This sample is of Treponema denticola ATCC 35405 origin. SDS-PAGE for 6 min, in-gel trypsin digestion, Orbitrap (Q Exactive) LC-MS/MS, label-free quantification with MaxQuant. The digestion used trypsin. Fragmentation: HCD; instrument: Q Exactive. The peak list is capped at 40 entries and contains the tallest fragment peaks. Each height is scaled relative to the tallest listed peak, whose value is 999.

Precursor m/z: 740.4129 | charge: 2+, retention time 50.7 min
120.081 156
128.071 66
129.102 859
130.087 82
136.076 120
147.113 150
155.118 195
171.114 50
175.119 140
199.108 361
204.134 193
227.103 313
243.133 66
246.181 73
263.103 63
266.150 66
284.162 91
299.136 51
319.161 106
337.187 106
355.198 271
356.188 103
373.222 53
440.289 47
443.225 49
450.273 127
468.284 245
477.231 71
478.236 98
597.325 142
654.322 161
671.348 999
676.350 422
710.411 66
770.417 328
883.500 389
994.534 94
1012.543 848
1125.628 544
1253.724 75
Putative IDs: {"[Delta:H(2)C(2)]-AEKIELVPNSPTR": "fairly high"}
Modifications: an acetaldehyde adduct on the N-terminus | Monoisotopic mass: 1478.8093 Da | Error: +1.3 ppm | Explained intensity: 65% | Backbone bonds with an ion: 8 of 12 | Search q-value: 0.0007 | From protein: Thioredoxin reductase (trxB, Q73PQ4) | Residues: 83-95
Annotation: y1 175.119, y3 373.222, y6 671.348, y7 770.417, y8 883.500, y9 1012.543, y10 1125.628, y11 1253.724, b2 227.103, b3 355.198, b4 468.284, b5 597.325, b6 710.411, y4-17 443.225, y6-17 654.322, y9-18 994.534, b3-18 337.187, b4-18 450.273, a2 199.108, a4 440.289, internal-IE 243.133, internal-PNS 299.136